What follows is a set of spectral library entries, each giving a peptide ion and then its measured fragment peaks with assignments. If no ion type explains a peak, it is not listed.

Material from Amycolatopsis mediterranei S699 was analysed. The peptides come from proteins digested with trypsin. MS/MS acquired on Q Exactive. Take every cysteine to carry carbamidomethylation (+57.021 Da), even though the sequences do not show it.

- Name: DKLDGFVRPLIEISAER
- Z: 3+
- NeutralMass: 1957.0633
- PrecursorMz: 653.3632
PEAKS
Peak: 175.12, Intensity: 19 y1+
Peak: 226.12, Intensity: 37 b2-H2O+
Peak: 227.10, Intensity: 3 b2-NH3+
Peak: 244.13, Intensity: 26 b2+
Peak: 329.22, Intensity: 3 a3+
Peak: 339.20, Intensity: 11 b3-H2O+
Peak: 357.21, Intensity: 15 b3+
Peak: 462.23, Intensity: 2 y4+
Peak: 472.24, Intensity: 4 b4+
Peak: 575.31, Intensity: 7 y5+
Peak: 647.69, Intensity: 3 prec-NH3+++
Peak: 704.36, Intensity: 3 y6+
Peak: 743.92, Intensity: 44 y13++
Peak: 744.42, Intensity: 77 y13++ 13C
Peak: 792.91, Intensity: 4 y14-NH3++
Peak: 801.44, Intensity: 61 y14++
Peak: 801.94, Intensity: 100 y14++ 13C
Peak: 849.47, Intensity: 3 y15-NH3++
Peak: 857.98, Intensity: 55 y15++
Peak: 1027.58, Intensity: 15 y9+
$$$$
Confidence: 99%

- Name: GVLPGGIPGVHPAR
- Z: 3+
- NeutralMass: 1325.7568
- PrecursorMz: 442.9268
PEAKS
Peak: 110.07, Intensity: 18 Imm-H
Peak: 127.09, Intensity: 3 internal-PG-CO
Peak: 129.10, Intensity: 21 a2+
Peak: 155.08, Intensity: 14 internal-PG
Peak: 157.10, Intensity: 15 b2+
Peak: 172.11, Intensity: 2 y3++
Peak: 175.12, Intensity: 7 y1+
Peak: 183.15, Intensity: 2 internal-LP-CO
Peak: 211.14, Intensity: 2 internal-LP
Peak: 212.10, Intensity: 40 internal-PGG
Peak: 228.13, Intensity: 2 internal-GGI
Peak: 240.64, Intensity: 7 y4++
Peak: 254.15, Intensity: 2 internal-PGV
Peak: 270.18, Intensity: 5 b3+
Peak: 318.68, Intensity: 3 y6++
Peak: 325.19, Intensity: 19 internal-LPGG
Peak: 343.21, Intensity: 28 y3+
Peak: 353.20, Intensity: 27 y11+++
Peak: 367.21, Intensity: 58 y7++
Peak: 391.21, Intensity: 6 internal-PGVH
Peak: 479.26, Intensity: 3 internal-PGGIPG
Peak: 480.27, Intensity: 13 y4+
Peak: 529.30, Intensity: 4 y11++
Peak: 559.30, Intensity: 2 internal-PGVHPA
Peak: 636.36, Intensity: 9 y6+
Peak: 716.38, Intensity: 5 y7-NH3+
Peak: 733.41, Intensity: 100 y7+
Peak: 903.51, Intensity: 2 y9+
Peak: 960.53, Intensity: 8 y10+
$$$$
Confidence: 99%

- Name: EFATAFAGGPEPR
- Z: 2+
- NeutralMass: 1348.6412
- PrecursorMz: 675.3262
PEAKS
Peak: 102.06, Intensity: 5 a1+
Peak: 120.08, Intensity: 50 Imm-F
Peak: 127.09, Intensity: 5 internal-GP-CO
Peak: 145.10, Intensity: 16 internal-AT-CO
Peak: 155.08, Intensity: 15 internal-GP
Peak: 173.09, Intensity: 17 internal-AT
Peak: 175.12, Intensity: 18 y1+
Peak: 191.12, Intensity: 8 internal-FA-CO
Peak: 219.11, Intensity: 7 internal-FA
Peak: 249.12, Intensity: 93 a2+
Peak: 255.15, Intensity: 20 y2-NH3+
Peak: 259.11, Intensity: 17 b2-H2O+
Peak: 272.17, Intensity: 85 y2+
Peak: 277.12, Intensity: 52 b2+
Peak: 320.16, Intensity: 7 a3+
Peak: 330.14, Intensity: 14 b3-H2O+
Peak: 348.15, Intensity: 14 b3+
Peak: 431.19, Intensity: 32 b4-H2O+
Peak: 493.24, Intensity: 5 y10-NH3++
Peak: 498.26, Intensity: 18 y4+
Peak: 502.23, Intensity: 28 b5-H2O+
Peak: 555.29, Intensity: 25 y5+
Peak: 612.31, Intensity: 100 y6+
Peak: 683.35, Intensity: 86 y7+
Peak: 830.41, Intensity: 80 y8+
Peak: 901.45, Intensity: 45 y9+
Peak: 1002.50, Intensity: 24 y10+
Peak: 1073.53, Intensity: 16 y11+
$$$$
Confidence: 99%

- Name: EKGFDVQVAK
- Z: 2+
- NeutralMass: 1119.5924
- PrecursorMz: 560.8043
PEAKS
Peak: 84.04, Intensity: 9 Imm-E-H2O
Peak: 84.08, Intensity: 27 Imm-K-NH3
Peak: 101.07, Intensity: 5 Imm-Q
Peak: 102.06, Intensity: 4 a1+
Peak: 120.08, Intensity: 8 Imm-F
Peak: 129.10, Intensity: 100 y1-H2O+
Peak: 130.09, Intensity: 10 y1-NH3+
Peak: 147.11, Intensity: 19 y1+
Peak: 200.14, Intensity: 4 y2-H2O+
Peak: 218.15, Intensity: 20 y2+
Peak: 228.13, Intensity: 4 internal-VQ
Peak: 240.13, Intensity: 38 b2-H2O+
Peak: 258.14, Intensity: 3 b2+
Peak: 297.15, Intensity: 5 b3-H2O+
Peak: 315.16, Intensity: 3 b3+
Peak: 317.22, Intensity: 10 y3+
Peak: 320.12, Intensity: 6 internal-GFD
Peak: 343.16, Intensity: 5 internal-DVQ
Peak: 419.19, Intensity: 4 internal-GFDV
Peak: 428.25, Intensity: 5 y4-NH3+
Peak: 444.22, Intensity: 3 b4-H2O+
Peak: 445.28, Intensity: 5 y4+
Peak: 496.28, Intensity: 7 y9++
Peak: 544.35, Intensity: 10 y5+
Peak: 551.80, Intensity: 11 prec-H2O++
Peak: 552.30, Intensity: 13 prec-H2O++ 13C
Peak: 658.32, Intensity: 4 b6-H2O+
Peak: 659.37, Intensity: 13 y6+
Peak: 786.38, Intensity: 5 b7-H2O+
Peak: 789.42, Intensity: 5 y7-NH3+
Peak: 806.44, Intensity: 6 y7+
Peak: 863.46, Intensity: 43 y8+
$$$$
Confidence: 99%

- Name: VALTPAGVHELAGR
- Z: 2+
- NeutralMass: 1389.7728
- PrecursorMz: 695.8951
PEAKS
Peak: 110.07, Intensity: 17 Imm-H
Peak: 143.12, Intensity: 20 a2+
Peak: 171.11, Intensity: 74 b2+
Peak: 175.12, Intensity: 21 y1+
Peak: 232.14, Intensity: 9 y2+
Peak: 284.20, Intensity: 44 b3+
Peak: 286.18, Intensity: 9 internal-ALT
Peak: 303.18, Intensity: 5 y3+
Peak: 367.23, Intensity: 6 b4-H2O+
Peak: 385.24, Intensity: 22 b4+
Peak: 416.26, Intensity: 16 y4+
Peak: 503.78, Intensity: 58 y10++
Peak: 545.30, Intensity: 8 y5+
Peak: 554.30, Intensity: 6 y11++
Peak: 682.36, Intensity: 25 y6+
Peak: 838.45, Intensity: 17 y8+
Peak: 909.49, Intensity: 9 y9+
Peak: 989.53, Intensity: 5 y10-NH3+
Peak: 1006.55, Intensity: 100 y10+
Peak: 1107.59, Intensity: 5 y11+
$$$$
Confidence: 99%